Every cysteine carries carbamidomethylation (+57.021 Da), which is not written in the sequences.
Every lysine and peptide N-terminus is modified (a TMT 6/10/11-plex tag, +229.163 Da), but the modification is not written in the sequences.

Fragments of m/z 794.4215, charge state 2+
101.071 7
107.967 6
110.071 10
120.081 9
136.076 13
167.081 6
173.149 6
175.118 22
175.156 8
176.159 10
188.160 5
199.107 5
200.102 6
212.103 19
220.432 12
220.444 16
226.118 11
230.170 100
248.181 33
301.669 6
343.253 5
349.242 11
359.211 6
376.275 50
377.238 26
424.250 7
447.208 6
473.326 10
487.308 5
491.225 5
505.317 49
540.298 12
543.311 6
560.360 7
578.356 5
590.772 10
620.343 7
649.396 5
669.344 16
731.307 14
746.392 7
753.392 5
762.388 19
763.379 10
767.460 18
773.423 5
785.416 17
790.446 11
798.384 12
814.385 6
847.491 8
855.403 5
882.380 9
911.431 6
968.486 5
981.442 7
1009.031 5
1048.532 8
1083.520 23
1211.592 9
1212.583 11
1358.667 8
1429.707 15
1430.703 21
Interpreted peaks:
  376.275 y1 +K
  505.317 y2 +Q[+0.9840]
  620.343 y3 +D
  790.446 y5 +GI
  1048.532 y7 +EE
  1211.592 y8 +Y
  377.238 b1 +F
  540.298 b2 +Y
  669.344 b3 +E
  798.384 b4 +E
  855.403 b5 +G
  968.486 b6 +I
  1083.520 b7 +D
  487.308 y2-H2O
  773.423 y5-NH3
  349.242 a1
  785.416 parent-H2O^2
  120.081 imm. F
  136.076 imm. Y
  230.170 whole tag
Peptide: FYEEGIDQ[+0.9840]K (99%)
Modified residues: deamidation on Q8 | Molecular formula: C67[13C]8H112N12[15N]2O23 | Matched intensity: 48% | Bonds covered: 8 of 8 | Protein's organism: Oceanidesulfovibrio marinus | Measured neutral mass: 1586.828 Da

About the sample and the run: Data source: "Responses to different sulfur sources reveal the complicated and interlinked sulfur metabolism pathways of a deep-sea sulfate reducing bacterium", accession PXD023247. The biological source of the sample is Oceanidesulfovibrio marinus. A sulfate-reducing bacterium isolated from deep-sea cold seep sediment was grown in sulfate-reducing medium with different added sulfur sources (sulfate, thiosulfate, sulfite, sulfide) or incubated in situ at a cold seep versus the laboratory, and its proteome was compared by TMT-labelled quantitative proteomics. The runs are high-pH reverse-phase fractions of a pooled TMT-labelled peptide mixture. Experimental condition: run type: fraction series; strain: CS1; material: cells. Peptides were generated by digestion with trypsin. Mass spectrometer Q Exactive Plus, fragmentation HCD.